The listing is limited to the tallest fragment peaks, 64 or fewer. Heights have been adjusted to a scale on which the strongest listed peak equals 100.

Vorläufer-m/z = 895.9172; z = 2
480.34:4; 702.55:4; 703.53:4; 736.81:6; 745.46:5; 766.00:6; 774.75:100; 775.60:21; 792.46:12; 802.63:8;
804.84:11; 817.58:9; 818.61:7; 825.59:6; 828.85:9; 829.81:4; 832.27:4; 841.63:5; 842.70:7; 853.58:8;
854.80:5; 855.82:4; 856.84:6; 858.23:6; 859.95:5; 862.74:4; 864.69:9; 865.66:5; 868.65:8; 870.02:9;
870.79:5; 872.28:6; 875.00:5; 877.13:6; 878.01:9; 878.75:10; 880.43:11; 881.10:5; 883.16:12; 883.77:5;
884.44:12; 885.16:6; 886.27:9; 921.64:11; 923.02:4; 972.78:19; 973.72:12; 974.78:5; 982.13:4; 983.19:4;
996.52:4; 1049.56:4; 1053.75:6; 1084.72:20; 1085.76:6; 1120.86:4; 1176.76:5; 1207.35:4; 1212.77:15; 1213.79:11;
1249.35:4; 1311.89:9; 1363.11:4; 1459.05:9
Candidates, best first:
1. NFAFVQYESQEEATK | good, 90%
Modified residues: none
Calculated monoisotopic mass: 1789.8159 Da
Precursor mass error: +2.2 ppm
Matched intensity: 20%
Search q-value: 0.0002
Explained peaks: b4 at 480.34, y7 at 792.46, a7 at 842.70, b7-NH3 at 853.58, y8 at 921.64, y9 at 1084.72, y9 iso1 at 1085.76, y10 at 1212.77, y10 iso1 at 1213.79, y11 at 1311.89, y12 at 1459.05

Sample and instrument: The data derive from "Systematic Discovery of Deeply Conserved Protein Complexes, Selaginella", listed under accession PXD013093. Sample source (organism): Selaginella moellendorffii. Experimental condition: run type: fraction series; material: green tissue; extract: native protein extract, size exclusion chromatography; fraction: SEC fraction 04. The proteins were cleaved with trypsin. MS/MS acquired on Orbitrap Fusion Lumos. Low-resolution MS/MS; allow 0.5 m/z on fragment masses.